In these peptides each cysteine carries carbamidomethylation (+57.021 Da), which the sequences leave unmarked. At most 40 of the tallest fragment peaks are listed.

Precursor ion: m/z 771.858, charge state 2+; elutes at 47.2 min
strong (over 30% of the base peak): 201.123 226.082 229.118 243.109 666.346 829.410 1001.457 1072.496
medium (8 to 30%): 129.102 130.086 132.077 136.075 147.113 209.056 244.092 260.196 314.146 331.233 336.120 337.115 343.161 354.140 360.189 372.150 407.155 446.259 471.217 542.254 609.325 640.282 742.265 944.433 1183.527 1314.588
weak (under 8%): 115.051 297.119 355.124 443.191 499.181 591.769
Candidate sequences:
1. VENQAGDYGYDALK [99%]
Calculated monoisotopic mass: 1541.6998 Da | Backbone bonds with an ion: 12 of 13 | Protein: Heat shock protein 60A (Hsp60A, O02649) | Location: 490-503 | Species: Drosophila melanogaster | Observed mass: 1541.701 Da
Interpreted peaks: {"y1-H2O": 129.102, "y1-NH3": 130.086, "imm Y": 136.075, "y1": 147.113, "a2": 201.123, "internal-EN-H2O": 226.082, "b2": 229.118, "internal-NQ": 243.109, "internal-EN": 244.092, "y2": 260.196, "internal-NQA": 314.146, "y3": 331.233, "internal-GDY": 336.120, "b3": 343.161, "internal-ENQ-H2O": 354.140, "internal-ENQ": 372.150, "internal-AGDY": 407.155, "internal-ENQA": 443.191, "y4": 446.259, "b4": 471.217, "internal-DYGY": 499.181, "b5": 542.254, "y11-H2O++": 591.769, "y5": 609.325, "y6": 666.346, "y7": 829.410, "y8": 944.433, "y9": 1001.457, "y10": 1072.496, "y11-NH3": 1183.527, "y12": 1314.588}

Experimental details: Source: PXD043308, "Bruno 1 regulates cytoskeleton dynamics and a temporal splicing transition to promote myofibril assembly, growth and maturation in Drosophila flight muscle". The sample was prepared from Drosophila melanogaster. Sample conditions: material: flight muscle. Proteins were proteolysed with trypsin. Which instrument and fragmentation? Q Exactive HF and HCD.